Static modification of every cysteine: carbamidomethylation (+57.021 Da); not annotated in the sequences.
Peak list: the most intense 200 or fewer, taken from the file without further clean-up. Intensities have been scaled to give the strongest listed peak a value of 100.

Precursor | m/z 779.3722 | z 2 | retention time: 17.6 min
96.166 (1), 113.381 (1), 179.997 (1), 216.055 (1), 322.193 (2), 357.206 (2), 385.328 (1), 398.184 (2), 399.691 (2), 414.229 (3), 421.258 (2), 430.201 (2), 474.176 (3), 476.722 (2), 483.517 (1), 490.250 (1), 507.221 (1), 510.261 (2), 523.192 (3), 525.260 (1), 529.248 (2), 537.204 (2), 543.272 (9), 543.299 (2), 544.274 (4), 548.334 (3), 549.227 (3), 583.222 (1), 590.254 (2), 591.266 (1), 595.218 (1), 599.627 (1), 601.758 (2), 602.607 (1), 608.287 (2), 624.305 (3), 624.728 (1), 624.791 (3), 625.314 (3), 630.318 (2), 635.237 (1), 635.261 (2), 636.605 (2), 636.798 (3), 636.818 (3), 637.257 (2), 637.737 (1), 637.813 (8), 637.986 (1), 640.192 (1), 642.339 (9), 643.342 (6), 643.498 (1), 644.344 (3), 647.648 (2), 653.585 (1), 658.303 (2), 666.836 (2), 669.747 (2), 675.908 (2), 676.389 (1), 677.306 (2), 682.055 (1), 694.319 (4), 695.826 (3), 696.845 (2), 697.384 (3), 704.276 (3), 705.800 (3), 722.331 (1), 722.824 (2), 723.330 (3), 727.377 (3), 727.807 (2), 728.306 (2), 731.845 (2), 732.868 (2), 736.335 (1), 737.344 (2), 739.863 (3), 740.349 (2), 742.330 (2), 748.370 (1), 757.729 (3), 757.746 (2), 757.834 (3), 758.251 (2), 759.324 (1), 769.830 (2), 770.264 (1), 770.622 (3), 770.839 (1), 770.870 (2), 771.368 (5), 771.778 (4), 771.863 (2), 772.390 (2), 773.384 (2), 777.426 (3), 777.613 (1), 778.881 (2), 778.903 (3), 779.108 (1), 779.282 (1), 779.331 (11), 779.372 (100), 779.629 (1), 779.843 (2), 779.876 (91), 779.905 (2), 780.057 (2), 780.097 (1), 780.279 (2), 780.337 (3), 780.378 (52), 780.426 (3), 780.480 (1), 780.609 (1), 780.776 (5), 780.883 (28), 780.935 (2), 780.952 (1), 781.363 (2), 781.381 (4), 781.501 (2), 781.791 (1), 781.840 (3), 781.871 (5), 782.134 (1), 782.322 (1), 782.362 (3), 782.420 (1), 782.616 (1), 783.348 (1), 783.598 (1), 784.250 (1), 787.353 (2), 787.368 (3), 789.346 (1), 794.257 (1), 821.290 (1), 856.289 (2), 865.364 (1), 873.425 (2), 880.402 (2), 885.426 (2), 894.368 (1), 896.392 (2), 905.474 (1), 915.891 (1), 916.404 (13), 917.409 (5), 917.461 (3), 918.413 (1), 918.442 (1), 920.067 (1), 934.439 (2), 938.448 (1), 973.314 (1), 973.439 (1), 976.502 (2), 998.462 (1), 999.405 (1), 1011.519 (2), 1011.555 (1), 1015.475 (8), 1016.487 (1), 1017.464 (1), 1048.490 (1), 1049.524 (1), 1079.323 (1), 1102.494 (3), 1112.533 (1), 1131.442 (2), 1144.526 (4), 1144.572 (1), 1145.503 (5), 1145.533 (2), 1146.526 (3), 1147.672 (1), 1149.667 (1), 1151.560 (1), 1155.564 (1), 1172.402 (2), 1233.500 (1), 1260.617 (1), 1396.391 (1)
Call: IGDKEVEYNTSFR
Certainty: 0.99
Modifications: none | Chemical formula: C68H104N18O24 | Calculated mass: 1556.7471 Da | Precursor error: -11.1 ppm | Intensity explained: 45% | Bond coverage: 10 of 12 | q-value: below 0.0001 | Stretches of unproven order: T10-S11, F12-R13
Ions assigned: 322.193 [y2], 414.229 [b4], 510.261 [y4], 525.260 [b5-H2O], 543.272 [b5], 544.274 [b5 isotope], 624.305 [y5], 625.314 [b6-NH3], 636.818 [y10++], 642.339 [b6], 643.342 [b6 isotope], 644.344 [b6 2nd isotope], 694.319 [y11++], 722.824 [y12++], 723.330 [y12++ isotope], 770.870 [prec-NH3++], 771.368 [b7], 779.372 [prec++], 779.876 [prec++ isotope], 787.368 [y6], 916.404 [y7], 917.409 [y7 isotope], 918.413 [y7 2nd isotope], 934.439 [b8], 998.462 [y8-NH3], 1015.475 [y8], 1016.487 [y8 isotope], 1048.490 [b9], 1144.526 [y9], 1145.533 [y9 isotope]

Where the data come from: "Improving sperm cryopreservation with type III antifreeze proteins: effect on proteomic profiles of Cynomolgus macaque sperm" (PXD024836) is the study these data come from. Experimental condition: organism: Macaca fascicularis; material: sperm. Digested with trypsin. Instrument = timsTOF Pro.